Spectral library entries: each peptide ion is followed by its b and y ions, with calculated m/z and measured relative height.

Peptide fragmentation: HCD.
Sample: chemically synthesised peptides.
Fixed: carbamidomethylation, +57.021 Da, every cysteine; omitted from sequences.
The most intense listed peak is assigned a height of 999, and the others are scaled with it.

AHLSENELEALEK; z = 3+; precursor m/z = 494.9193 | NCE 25
147.113 | 62 = y1,
209.103 | 80 = b2,
269.635 | 10 = b5++,
276.155 | 114 = y2,
295.163 | 6 = y5++,
322.187 | 94 = b3,
326.656 | 40 = b6++,
351.705 | 101 = y6++,
389.239 | 104 = y3,
391.177 | 131 = b7++,
409.219 | 61 = b4,
447.719 | 19 = b8++,
460.277 | 373 = y4,
473.248 | 5 = y8++,
512.241 | 18 = b9++,
538.262 | 151 = b5,
547.759 | 11 = b10++,
589.319 | 999 = y5,
637.827 | 3 = y11++,
652.305 | 317 = b6,
702.403 | 492 = y6,
781.348 | 623 = b7,
831.446 | 75 = y7,
894.432 | 46 = b8,
945.489 | 5 = y8,
1023.474 | 9 = b9,
1094.511 | 12 = b10

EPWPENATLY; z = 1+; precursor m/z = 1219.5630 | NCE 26
227.103 | 77 = b2,
396.213 | 7 = y3,
413.182 | 116 = b3,
510.235 | 59 = b4,
581.293 | 31 = y5,
639.277 | 56 = b5,
753.320 | 64 = b6,
807.388 | 999 = y7,
824.357 | 170 = b7,
925.405 | 146 = b8,
993.468 | 351 = y8,
1038.489 | 298 = b9,
1090.520 | 58 = y9

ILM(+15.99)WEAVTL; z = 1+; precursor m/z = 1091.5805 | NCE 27
227.175 | 32 = b2,
374.211 | 421 = b3,
532.298 | 92 = y5,
560.290 | 210 = b4,
689.333 | 469 = b5,
718.377 | 143 = y6,
760.370 | 999 = b6,
859.438 | 829 = b7,
865.412 | 40 = y7,
960.486 | 217 = b8

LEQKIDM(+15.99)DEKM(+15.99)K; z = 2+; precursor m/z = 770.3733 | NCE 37
147.113 | 218 = y1,
243.134 | 958 = b2,
294.148 | 999 = y2,
371.193 | 577 = b3,
422.243 | 205 = y3,
499.287 | 256 = b4,
551.286 | 330 = y4,
585.281 | 82 = y9++,
612.372 | 647 = b5,
666.313 | 158 = y5,
727.398 | 367 = b6,
813.348 | 239 = y6,
928.375 | 251 = y7,
989.461 | 133 = b8,
1118.503 | 137 = b9,
1246.598 | 100 = b10

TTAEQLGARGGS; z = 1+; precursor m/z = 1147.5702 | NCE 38
203.103 | 519 = b2,
376.194 | 357 = y4,
403.182 | 693 = b4,
531.241 | 319 = b5,
644.325 | 297 = b6,
745.395 | 999 = y8